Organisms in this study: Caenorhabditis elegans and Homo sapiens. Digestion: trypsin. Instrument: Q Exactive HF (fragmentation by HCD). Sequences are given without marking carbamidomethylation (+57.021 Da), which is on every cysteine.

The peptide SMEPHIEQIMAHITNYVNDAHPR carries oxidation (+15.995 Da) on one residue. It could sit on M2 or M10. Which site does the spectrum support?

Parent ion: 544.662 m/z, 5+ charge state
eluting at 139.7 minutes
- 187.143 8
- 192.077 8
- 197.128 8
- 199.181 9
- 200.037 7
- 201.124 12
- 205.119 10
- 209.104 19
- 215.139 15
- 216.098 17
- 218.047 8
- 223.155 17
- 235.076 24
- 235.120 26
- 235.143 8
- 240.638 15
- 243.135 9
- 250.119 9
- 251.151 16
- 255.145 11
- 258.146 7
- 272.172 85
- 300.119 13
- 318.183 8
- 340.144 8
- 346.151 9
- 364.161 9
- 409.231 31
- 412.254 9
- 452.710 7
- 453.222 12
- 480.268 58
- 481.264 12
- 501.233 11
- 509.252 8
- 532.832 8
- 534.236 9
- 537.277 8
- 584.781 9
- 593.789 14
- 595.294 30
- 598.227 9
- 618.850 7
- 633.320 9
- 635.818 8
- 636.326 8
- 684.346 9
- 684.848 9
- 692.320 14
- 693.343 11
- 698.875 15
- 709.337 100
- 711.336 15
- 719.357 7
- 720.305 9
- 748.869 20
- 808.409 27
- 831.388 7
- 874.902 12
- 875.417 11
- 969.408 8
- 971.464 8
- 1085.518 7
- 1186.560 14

The answer is M2, corresponding to SM[+15.9949]EPHIEQIMAHITNYVNDAHPR. Ion(s) b(2) at 235.076 and b(5) at 598.227: match for M2, no match for M10.

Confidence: very high, 98%
Peak identities: 272.172 y(2) | 409.231 y(3) | 205.119 y(3)^2 | 480.268 y(4) | 240.638 y(4)^2 | 595.294 y(5) | 709.337 y(6) | 808.409 y(7) | 971.464 y(8) | 1085.518 y(9) | 1186.560 y(10) | 593.789 y(10)^2 | 235.076 b(2) | 598.227 b(5) | 874.902 b(15)^2 | 255.145 y(2)-NH3 | 692.320 y(6)-NH3 | 584.781 y(10)-H2O^2 | 300.119 b(3)-CH4SO | 187.143 IT-CO internal | 197.128 IT-H2O internal | 209.104 AH internal | 215.139 IT internal | 216.098 TN internal | 223.155 HI-CO internal | 235.120 PH internal | 243.135 IE internal | 251.151 HI internal | 340.144 MAH internal | 346.151 EPH-H2O internal | 364.161 EPH internal